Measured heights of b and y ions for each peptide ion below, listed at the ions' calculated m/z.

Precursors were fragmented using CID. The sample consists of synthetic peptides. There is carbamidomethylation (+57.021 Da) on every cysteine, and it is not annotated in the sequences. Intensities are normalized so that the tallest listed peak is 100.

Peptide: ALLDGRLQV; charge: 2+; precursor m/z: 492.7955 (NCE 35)
185.128 14 b2
298.213 13 b3
359.229 3 y3
370.227 9 b7++
400.735 100 y7++
413.239 4 b4
434.256 43 b8++
457.277 3 y8++
470.261 62 b5
515.330 2 y4
572.352 4 y5
626.362 2 b6
687.378 49 y6
739.446 4 b7
800.462 29 y7
867.505 4 b8

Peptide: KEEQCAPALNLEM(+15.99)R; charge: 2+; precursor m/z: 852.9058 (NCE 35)
258.145 8 b2
322.154 7 y2
387.187 8 b3
451.197 4 y3
480.253 5 y8++
515.246 3 b4
564.281 7 y4
675.277 6 b5
678.324 19 y5
746.314 34 b6
791.408 12 y6
862.445 3 y7
914.404 8 b8
959.498 100 y8
1027.488 14 b9
1030.535 31 y9
1141.531 6 b10
1190.566 20 y10
1254.615 11 b11
1318.624 11 y11
1383.657 20 b12
1447.667 9 y12
1530.693 2 b13
1576.709 4 y13

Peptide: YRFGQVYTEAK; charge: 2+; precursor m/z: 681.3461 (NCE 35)
218.150 27 y2
320.172 8 b2
347.193 5 y3
376.198 3 b6++
448.240 21 y4
457.730 1 b7++
508.253 4 b8++
521.764 1 y9++
524.262 3 b4
572.775 5 b9++
599.814 11 y10++
608.293 7 b10++
611.304 22 y5
652.320 18 b5
710.372 7 y6
751.389 37 b6
895.452 7 y8
914.452 40 b7
1015.500 15 b8
1042.520 21 y9
1144.542 100 b9
1198.621 3 y10
1215.579 52 b10

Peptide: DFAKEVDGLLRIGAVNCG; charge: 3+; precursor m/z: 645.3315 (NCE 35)
236.070 7 y2
334.140 1 b3
350.113 25 y3
449.181 8 y4
480.258 1 y9++
488.243 3 b9++
520.218 11 y5
544.785 3 b10++
577.240 8 y6
591.277 1 b5
622.824 17 y12++
679.377 14 b12++
690.346 10 b6
707.888 49 b13++
736.880 3 y14++
743.407 60 b14++
792.941 100 b15++
800.927 3 y15++
805.373 3 b7
836.446 1 y16++
846.425 4 y8
849.962 75 b16++
862.394 1 b8
959.509 1 y9
975.478 3 b9

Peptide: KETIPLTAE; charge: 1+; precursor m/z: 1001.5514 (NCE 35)
320.145 3 y3
472.277 13 b4
530.282 100 y5
569.329 6 b5
643.366 5 y6
682.413 15 b6
744.414 2 y7
783.461 26 b7
854.498 51 b8
873.456 2 y8

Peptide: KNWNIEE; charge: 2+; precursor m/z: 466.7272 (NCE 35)
148.060 23 y1
243.145 3 b2
277.103 24 y2
328.679 3 b5++
390.187 6 y3
393.201 27 b6++
429.224 6 b3
504.230 5 y4
543.267 9 b4
656.352 74 b5
690.309 3 y5
785.394 100 b6

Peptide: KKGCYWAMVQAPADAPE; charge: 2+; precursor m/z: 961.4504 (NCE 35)
316.150 5 y3
474.249 1 b4
599.267 33 y6
626.802 1 b10++
637.313 3 b5
662.320 3 b11++
670.304 18 y7
710.847 2 b12++
746.365 6 b13++
798.363 7 y8
803.879 61 b14++
823.392 12 b6
839.397 100 b15++
887.924 10 b16++
894.429 15 b7
897.431 11 y9
1025.470 24 b8
1028.472 2 y10
1099.509 3 y11
1124.538 37 b9
1252.597 33 b10
1285.588 2 y12
1323.634 65 b11
1420.686 1 b12
1491.724 4 b13
1606.750 18 b14
1665.704 2 y15
1677.788 27 b15

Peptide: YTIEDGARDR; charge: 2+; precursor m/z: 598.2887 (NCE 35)
175.119 18 y1
265.118 10 b2
287.656 70 y5++
290.146 8 y2
345.170 24 y6++
378.202 2 b3
409.691 7 y7++
466.233 27 y8++
507.245 9 b4
511.233 2 b9++
516.757 17 y9++
517.284 6 y4
574.306 80 y5
622.272 31 b5
679.293 1 b6
689.333 12 y6
818.375 6 y7
906.432 10 b8
931.459 9 y8
1021.458 100 b9

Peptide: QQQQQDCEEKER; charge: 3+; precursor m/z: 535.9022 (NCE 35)
175.119 8 y1
257.124 8 b2
281.153 100 y4++
304.162 8 y2
385.183 8 b3
425.690 54 y6++
483.203 58 y7++
513.242 23 b4
547.233 35 y8++
561.299 12 y4
611.262 62 y9++
641.300 12 b5
651.773 8 b10++
675.291 50 y10++
716.294 4 b11++
739.320 12 y11++
756.327 8 b6

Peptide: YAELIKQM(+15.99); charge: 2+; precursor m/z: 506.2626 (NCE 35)
166.053 2 y1
235.108 52 b2
294.112 10 y2
359.710 7 b6++
364.150 45 b3
389.212 26 y6++
422.207 100 y3
424.731 5 y7++
477.234 64 b4
535.291 100 y4
590.318 43 b5
648.375 60 y5
718.413 2 b6
777.417 76 y6
846.472 10 b7
848.455 7 y7